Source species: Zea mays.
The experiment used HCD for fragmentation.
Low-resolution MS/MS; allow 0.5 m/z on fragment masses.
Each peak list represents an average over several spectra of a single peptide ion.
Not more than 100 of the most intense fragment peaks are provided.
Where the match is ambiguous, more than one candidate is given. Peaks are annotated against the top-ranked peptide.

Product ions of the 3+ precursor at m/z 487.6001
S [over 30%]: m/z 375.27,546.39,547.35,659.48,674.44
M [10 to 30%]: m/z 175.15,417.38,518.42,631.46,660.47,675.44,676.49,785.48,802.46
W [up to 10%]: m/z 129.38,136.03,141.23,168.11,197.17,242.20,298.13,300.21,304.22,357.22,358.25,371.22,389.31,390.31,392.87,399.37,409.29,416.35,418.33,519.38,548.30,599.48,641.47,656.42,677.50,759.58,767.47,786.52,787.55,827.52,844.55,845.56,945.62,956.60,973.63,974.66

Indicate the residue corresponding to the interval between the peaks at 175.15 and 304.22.
That is a gap of 129.07, so it matches glutamate (E) (residue mass 129.04).

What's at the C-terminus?
R, arginine.

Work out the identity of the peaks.
546.39 b4, 674.44 y6, 659.48 b5, 547.35 b4 iso1, 375.27 y3, 175.15 y1, 675.44 y6 iso1, 785.48 y7-NH3, 417.38 b3, 518.42 a4, 631.46 a5, 660.47 b5 iso1, 802.46 y7, 392.87 y7-H2O²⁺, 787.55 b6, 844.55 b7, 304.22 y2, 973.63 b8, 389.31 a3, 358.25 y3-NH3, 786.52 y7-NH3 iso1, 242.20 a2, 418.33 b3 iso1, 641.47 b5-H2O, 956.60 b8-NH3, 599.48 y5-H2O, 974.66 b8 iso1, 656.42 y6-H2O, 827.52 b7-NH3, 357.22 y3-H2O, 845.56 b7 iso1, 399.37 b3-H2O

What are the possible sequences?
RIFELQGELAER
Confidence in the match: 0.99
Alternative assignments: nothing close

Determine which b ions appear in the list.
b3, b4, b5, b6, b7 and b8.

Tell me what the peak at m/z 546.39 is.
m/z 546.39 = b4; the first 4 residues (RIFE), charge 1+.